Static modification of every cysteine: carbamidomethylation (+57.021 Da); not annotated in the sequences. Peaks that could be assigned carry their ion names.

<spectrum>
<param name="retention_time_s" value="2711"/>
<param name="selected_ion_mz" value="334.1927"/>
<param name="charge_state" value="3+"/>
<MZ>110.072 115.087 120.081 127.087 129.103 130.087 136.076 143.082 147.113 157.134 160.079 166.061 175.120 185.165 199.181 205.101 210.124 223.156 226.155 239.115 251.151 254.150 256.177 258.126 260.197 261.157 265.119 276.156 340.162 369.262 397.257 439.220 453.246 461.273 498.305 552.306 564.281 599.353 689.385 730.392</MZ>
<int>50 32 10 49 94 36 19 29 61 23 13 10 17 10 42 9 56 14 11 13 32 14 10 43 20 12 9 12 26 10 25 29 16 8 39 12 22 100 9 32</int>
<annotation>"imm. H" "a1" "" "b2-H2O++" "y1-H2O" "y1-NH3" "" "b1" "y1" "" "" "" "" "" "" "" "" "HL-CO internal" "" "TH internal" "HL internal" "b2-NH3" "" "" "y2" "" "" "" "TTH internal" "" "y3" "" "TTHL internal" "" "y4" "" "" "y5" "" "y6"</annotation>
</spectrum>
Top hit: (carb)-VKMTTHLK [almost certain]
Mods: carbamylation on the N-terminus | Elemental formula: C43H77N13O12S | Mass error: +2.7 ppm | Share of listed intensity explained: 63% | Backbone bonds with an ion: 7 of 7 | Taxon: Homo sapiens

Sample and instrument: The sample comes from Homo sapiens. Recorded for this sample: strain: HEK293T; material: cells; method: Q Exactive, data-dependent MS/MS. The digestion used trypsin. Peptides were fragmented with HCD.